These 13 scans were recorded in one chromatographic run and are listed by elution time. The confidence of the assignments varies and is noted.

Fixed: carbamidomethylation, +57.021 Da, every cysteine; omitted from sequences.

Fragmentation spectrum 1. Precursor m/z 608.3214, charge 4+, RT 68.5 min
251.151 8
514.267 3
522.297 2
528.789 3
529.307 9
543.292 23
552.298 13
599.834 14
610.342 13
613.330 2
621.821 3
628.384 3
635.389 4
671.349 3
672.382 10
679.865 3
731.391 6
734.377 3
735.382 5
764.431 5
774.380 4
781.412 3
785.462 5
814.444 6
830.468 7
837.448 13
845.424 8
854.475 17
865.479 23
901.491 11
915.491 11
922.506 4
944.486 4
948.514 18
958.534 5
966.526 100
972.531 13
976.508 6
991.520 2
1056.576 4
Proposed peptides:
#1 QLLLDRDPHGNVQVAM(ox)IHTEK	very likely, 90%
Elemental formula: C104H172N32O33S | Explained intensity: 16% | Protein: Pyrophosphate--fructose 6-phosphate 1-phosphotransferase (BN1205_067980, B9Q857) | Residues: 418-438 | Protein's organism: Toxoplasma gondii
Interpreted peaks:
b7	854.475
b7-NH3	837.448
y7	845.424
b13-NH3(2+)	735.382
y8	944.486
y6	774.380
b12-NH3(2+)	671.349
b11-NH3(2+)	621.821
y4	514.267
b12(2+)	679.865
Another precursor seems to contribute: IHTTELFVTR (2+, m/z 608.84): b2 251.151, y5 635.389, y6 764.431, y7 865.479, y8 966.526

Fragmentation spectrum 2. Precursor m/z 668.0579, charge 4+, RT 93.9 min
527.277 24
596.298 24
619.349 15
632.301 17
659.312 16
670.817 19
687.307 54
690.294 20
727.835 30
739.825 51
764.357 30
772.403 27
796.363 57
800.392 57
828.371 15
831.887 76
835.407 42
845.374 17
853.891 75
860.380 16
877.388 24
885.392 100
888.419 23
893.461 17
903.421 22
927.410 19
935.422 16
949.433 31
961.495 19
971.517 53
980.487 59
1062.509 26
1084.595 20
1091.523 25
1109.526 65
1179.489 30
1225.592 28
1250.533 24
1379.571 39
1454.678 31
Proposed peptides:
#1 RCPLCLVDNYDFRGETNM(ox)HQK	very likely, 90%
Elemental formula: C111H173N35O36S3 | Explained intensity: 30%
Interpreted peaks:
y7-H2O	885.392
y13-CH4SO(2+)	796.363
b6	800.392
b5	687.307
a6	772.403
b4	527.277
y15-CH4SO(2+)	903.421
y10(2+)	632.301
y15(2+)	935.422
a5	659.312
y13(2+)	828.371

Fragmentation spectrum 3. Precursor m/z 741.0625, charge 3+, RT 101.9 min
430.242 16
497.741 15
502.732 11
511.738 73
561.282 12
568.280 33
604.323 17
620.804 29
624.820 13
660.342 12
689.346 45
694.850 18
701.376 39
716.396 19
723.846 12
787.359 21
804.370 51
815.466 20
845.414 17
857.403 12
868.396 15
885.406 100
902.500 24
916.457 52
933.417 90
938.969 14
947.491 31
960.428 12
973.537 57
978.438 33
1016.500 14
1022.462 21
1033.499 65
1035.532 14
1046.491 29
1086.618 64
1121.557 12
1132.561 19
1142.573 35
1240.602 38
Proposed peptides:
#1 QRDEVAGEHLLASVGQEGVVK	very likely, 90%
Elemental formula: C94H157N29O33 | Explained intensity: 39%
Interpreted peaks:
b8	885.406
b9(2+)	511.738
y11	1086.618
y10	973.537
b10(2+)	568.280
y9	902.500
b9	1022.462
y8	815.466
y7	716.396
b13-H2O(2+)	694.850
b18(2+)	938.969
b11(2+)	624.820
b12(2+)	660.342
b9-H2O(2+)	502.732
Another precursor seems to contribute: SPWSNKYDPPLEDGAMPSAR (3+, m/z 740.02): y4 430.242, y5 561.282, y7 689.346, y8 804.370, y9 933.417, b8 978.438, y10 1046.491, y12 1240.602

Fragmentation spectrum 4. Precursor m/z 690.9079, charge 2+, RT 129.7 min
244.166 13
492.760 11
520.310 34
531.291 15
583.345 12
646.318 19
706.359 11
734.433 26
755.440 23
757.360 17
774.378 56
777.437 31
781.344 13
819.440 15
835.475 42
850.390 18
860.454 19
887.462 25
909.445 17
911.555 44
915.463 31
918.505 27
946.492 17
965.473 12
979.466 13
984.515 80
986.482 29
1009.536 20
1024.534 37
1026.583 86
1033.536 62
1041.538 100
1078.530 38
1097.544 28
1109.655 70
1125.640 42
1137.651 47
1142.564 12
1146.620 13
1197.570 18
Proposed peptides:
#1 AALVDGIRPMLPK	very likely, 90%
Elemental formula: C62H109N17O16S | Explained intensity: 24% | Protein: Microneme protein MIC11 (BN1205_044690, B9PUW8) | Residues: 169-181 | Protein's organism: Toxoplasma gondii
Interpreted peaks:
y9	1026.583
a11	1109.655
b11	1137.651
y8	911.555
y10	1125.640
y2	244.166
Another precursor seems to contribute: LDIGPLQDNLER (2+, m/z 691.87): y4 531.291, y5 646.318, y6 774.378, y7 887.462, y8 984.515, y9 1041.538

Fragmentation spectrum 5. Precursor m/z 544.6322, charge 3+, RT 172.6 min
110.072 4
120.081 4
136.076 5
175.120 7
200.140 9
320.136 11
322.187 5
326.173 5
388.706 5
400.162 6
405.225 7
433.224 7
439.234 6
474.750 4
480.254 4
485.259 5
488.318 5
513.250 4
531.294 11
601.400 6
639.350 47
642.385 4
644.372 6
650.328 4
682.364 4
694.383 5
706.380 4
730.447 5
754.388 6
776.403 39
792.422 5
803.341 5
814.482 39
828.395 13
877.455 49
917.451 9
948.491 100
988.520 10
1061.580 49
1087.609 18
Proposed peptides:
#1 NLETLLATHSLYTR	near certain, 99%
Elemental formula: C72H118N20O23 | Explained intensity: 62% | Protein: Prefoldin subunit 2 (BN1205_014200, A0A0F7UTS9) | Residues: 120-133 | Protein's organism: Toxoplasma gondii
Interpreted peaks:
y8	948.491
y9	1061.580
y7	877.455
y5	639.350
y6	776.403
y9(2+)	531.294
a2	200.140
y1	175.120
y3	439.234
y6(2+)	388.706
Imm-Y	136.076
y8(2+)	474.750
Imm-H	110.072

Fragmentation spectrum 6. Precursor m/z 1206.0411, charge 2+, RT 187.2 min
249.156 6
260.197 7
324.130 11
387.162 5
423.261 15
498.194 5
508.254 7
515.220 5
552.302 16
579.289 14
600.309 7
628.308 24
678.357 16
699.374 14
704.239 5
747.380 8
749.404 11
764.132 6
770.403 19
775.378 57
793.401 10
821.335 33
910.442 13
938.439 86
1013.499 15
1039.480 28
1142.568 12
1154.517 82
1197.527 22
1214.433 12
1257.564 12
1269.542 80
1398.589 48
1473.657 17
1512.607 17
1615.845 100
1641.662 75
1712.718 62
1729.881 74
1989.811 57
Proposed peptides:
#1 DRDQLFYTDDENEAFEYLK	near certain, 99%
Elemental formula: C107H151N25O39 | Explained intensity: 69% | Protein: Lysine decarboxylase domain-containing protein (BN1205_060750, B9Q6L3) | Residues: 328-346 | Protein's organism: Toxoplasma gondii
Interpreted peaks:
b7	938.439
b9	1154.517
b10	1269.542
b13	1641.662
b14	1712.718
b6	775.378
b11	1398.589
b13(2+)	821.335
b8	1039.480
b5	628.308
precursor-NH3(2+)	1197.527
y6	770.403
b12	1512.607
y12	1473.657
y4	552.302
y8	1013.499
y3	423.261
y5	699.374
a7	910.442
y10	1257.564
a6	747.380
y2	260.197
a5	600.309
b3	387.162
b4-NH3	498.194
b4	515.220

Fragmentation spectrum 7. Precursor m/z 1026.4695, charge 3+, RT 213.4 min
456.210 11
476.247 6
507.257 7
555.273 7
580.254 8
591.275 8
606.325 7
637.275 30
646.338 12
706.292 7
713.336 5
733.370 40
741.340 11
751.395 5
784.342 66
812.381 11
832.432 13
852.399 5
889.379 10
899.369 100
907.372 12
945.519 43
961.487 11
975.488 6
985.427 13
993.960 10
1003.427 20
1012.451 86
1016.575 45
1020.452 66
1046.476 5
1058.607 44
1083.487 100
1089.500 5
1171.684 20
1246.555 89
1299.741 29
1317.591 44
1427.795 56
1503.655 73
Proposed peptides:
#1 MLDSCVSNLPTGAEVGEAYAIDFGGSTCR	very likely, 90%
Elemental formula: C128H201N35O47S3 | Explained intensity: 62% | Protein: Hexokinase (HXK, Q969A8) | Residues: 64-92 | Protein's organism: Toxoplasma gondii
Interpreted peaks:
y8	899.369
y10	1083.487
y11	1246.555
y9	1012.451
y14	1503.655
b9	1020.452
y7	784.342
y12	1317.591
y6	637.275
b9-NH3	1003.427
b8	907.372
int(PTGAE)	456.210
y5	580.254
b6	706.292

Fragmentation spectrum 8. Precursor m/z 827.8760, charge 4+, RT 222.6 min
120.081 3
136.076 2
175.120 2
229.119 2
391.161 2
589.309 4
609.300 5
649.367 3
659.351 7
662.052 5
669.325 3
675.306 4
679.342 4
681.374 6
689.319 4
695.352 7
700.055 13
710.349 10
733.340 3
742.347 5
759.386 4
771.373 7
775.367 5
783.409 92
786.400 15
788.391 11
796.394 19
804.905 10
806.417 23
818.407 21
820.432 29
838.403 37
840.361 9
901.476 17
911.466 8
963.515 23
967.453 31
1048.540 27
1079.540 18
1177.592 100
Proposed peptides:
#1 EHPDM(ox)TIECVDDGLGGEFLPLEGATSSYPR	toss-up, 60%
#2 none of these	toss-up, 40%
Interpreted peaks:
y11	1177.592
y8	838.403
y9	967.453
y6	710.349
b7	840.361
y5	609.300
Imm-F	120.081
y1	175.120
Imm-Y	136.076
int(GGEF)	391.161

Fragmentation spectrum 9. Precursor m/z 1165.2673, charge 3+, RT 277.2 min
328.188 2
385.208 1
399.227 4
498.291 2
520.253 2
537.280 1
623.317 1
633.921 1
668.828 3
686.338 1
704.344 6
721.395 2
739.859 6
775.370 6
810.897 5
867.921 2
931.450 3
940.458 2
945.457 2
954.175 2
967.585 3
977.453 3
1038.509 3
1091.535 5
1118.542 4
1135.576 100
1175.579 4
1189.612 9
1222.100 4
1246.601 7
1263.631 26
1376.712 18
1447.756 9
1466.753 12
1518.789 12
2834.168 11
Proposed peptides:
#1 VLDAVPPSTHPMTQLVM(ox)AAAALQPTSELAQAYR	likely, 75%
#2 VLDAVPPSTHPM(ox)TQLVMAAAALQPTSELAQAYR	long shot, 10%
These differ only in where the modification sits.
Protein: Citrate synthase (BN1205_015900, B9Q5A3) | Residues: 246-278 | Protein's organism: Toxoplasma gondii
Interpreted peaks (top candidate):
y10	1135.576
y11	1263.631
y12	1376.712
y14	1518.789
y13	1447.756
y11-NH3	1246.601
y10-NH3	1118.542
b4	399.227
y9	1038.509
y6	721.395
y18-NH3(2+)	945.457
y4-NH3	520.253
b3	328.188
b5	498.291
y4	537.280
b12(2+)	623.317

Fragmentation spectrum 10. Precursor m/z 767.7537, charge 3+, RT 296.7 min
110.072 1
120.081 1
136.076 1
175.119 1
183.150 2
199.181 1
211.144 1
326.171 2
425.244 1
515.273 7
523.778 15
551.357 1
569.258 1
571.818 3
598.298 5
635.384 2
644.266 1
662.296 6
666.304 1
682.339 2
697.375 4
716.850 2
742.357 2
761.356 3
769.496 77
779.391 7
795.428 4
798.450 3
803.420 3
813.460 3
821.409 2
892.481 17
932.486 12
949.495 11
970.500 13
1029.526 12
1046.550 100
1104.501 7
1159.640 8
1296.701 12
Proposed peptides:
#1 IPPDVEQILHLPPINMGVYR	very likely, 90%
Elemental formula: C106H169N27O28S | Explained intensity: 56% | Protein: Uncharacterized protein (TGRH88_049180, A0A7J6JWC9) | Residues: 776-795 | Protein's organism: Toxoplasma gondii
Interpreted peaks:
y9	1046.550
b8	892.481
y9(2+)	523.778
y11	1296.701
y9-NH3	1029.526
y8	949.495
y10	1159.640
y9-NH3(2+)	515.273
b7	779.391
b10(2+)	571.818
int(PDVEQI)	682.339
a2	183.150
Imm-Y	136.076
b2	211.144
int(PDVEQ)	569.258
Imm-H	110.072
y1	175.119

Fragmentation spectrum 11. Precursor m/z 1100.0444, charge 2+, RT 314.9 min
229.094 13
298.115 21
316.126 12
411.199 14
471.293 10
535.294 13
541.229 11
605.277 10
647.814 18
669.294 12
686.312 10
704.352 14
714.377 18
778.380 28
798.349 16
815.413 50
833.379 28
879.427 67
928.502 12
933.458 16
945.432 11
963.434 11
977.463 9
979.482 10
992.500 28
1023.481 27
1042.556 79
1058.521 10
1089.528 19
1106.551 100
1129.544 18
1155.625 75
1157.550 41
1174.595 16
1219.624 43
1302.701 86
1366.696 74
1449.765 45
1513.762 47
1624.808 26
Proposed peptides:
#1 NNSLEQFFINITNEM(ox)LQK	near certain, 99%
Elemental formula: C96H151N25O32S | Explained intensity: 70% | Protein: Myosin-A (O00934) | Residues: 480-497 | Protein's organism: Toxoplasma gondii
Interpreted peaks:
y9	1106.551
y11-CH4SO	1302.701
y9-CH4SO	1042.556
y11	1366.696
y7	879.427
y12	1513.762
y12-CH4SO	1449.765
y10	1219.624
b7	833.379
y6	778.380
y8	992.500
y13-NH3	1624.808
b3-H2O	298.115
y9-NH3	1089.528
y6-CH4SO	714.377
b4-H2O	411.199
y4	535.294
b2	229.094
b3	316.126
b6-NH3	669.294
b8-NH3	963.434
b5-NH3	541.229
y4-CH4SO	471.293
b6	686.312

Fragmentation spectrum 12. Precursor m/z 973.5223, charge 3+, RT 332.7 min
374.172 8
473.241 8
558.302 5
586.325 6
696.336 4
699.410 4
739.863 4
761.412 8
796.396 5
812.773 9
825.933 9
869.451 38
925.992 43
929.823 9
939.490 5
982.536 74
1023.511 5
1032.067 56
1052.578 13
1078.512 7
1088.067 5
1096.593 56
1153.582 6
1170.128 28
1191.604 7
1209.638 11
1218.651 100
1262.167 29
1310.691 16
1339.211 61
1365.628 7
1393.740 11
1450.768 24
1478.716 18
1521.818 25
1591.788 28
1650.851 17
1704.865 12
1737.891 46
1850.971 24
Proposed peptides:
#1 LQGPSPFEVLLSEAGGQRPYFSNALLK	near certain, 99%
Elemental formula: C134H208N34O39 | Explained intensity: 84% | Protein: Strictosidine synthase subfamily protein (TGRH88_014320, A0A7J6KBD1) | Residues: 177-203 | Protein's organism: Toxoplasma gondii
Interpreted peaks:
y22(2+)	1218.651
y18(2+)	982.536
y25(2+)	1339.211
y19(2+)	1032.067
y20(2+)	1096.593
y16	1737.891
y17(2+)	925.992
y16(2+)	869.451
y23(2+)	1262.167
y21(2+)	1170.128
y14	1521.818
y17	1850.971
y13	1450.768
y15	1650.851
y24(2+)	1310.691
y9	1052.578
y22-H2O(2+)	1209.638
y15(2+)	825.933
int(PFEV)	473.241
int(PFE)	374.172
y14(2+)	761.412
int(PFEVL)	586.325
y20-NH3(2+)	1088.067
int(PFEVLL)	699.410

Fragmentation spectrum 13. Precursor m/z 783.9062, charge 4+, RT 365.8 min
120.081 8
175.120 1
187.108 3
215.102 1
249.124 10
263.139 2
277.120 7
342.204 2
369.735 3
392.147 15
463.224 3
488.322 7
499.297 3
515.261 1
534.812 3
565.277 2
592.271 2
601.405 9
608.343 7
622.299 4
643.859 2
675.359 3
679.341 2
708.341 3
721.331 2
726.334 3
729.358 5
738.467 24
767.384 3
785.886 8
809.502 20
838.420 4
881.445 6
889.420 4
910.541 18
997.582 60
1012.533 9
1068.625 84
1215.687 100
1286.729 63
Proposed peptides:
#1 FEDVTNFGVTHMIQNLAFASTAHLSLLR	very likely, 90%
Elemental formula: C141H218N38O41S | Explained intensity: 87% | Protein: Mitochondrial-processing peptidase alpha subunit, putative (BN1205_046660, B9PUJ6) | Residues: 164-191 | Protein's organism: Toxoplasma gondii
Interpreted peaks:
y11	1215.687
y10	1068.625
y12	1286.729
y9	997.582
y6	738.467
y7	809.502
y8	910.541
b3	392.147
a2	249.124
y5	601.405
Imm-F	120.081
y11(2+)	608.343
y4	488.322
b2	277.120
y6(2+)	369.735
y9(2+)	499.297
int(DV-CO)	187.108
y10(2+)	534.812
y12(2+)	643.859
b5	592.271
y1	175.120
int(DV)	215.102

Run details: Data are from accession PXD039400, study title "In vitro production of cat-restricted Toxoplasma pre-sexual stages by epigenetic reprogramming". The study's record names Homo sapiens and Toxoplasma gondii RH. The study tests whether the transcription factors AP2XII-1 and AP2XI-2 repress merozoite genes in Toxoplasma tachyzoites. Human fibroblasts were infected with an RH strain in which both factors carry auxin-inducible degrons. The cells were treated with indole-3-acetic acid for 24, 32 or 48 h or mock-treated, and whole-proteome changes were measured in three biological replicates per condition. Conditions of this sample: strain: RH AP2XII-1 mAID / AP2XI-2 mAID; material: infected human foreskin fibroblast cells; genotype: AP2XII-1 and AP2XI-2 conditional double knockdown (auxin-inducible degron); treatment: indole-3-acetic acid (AP2 depletion); time: 48 h; medium: DMEM with 10% fetal bovine serum. The proteins underwent trypsin digestion. Spectra from Q Exactive HF.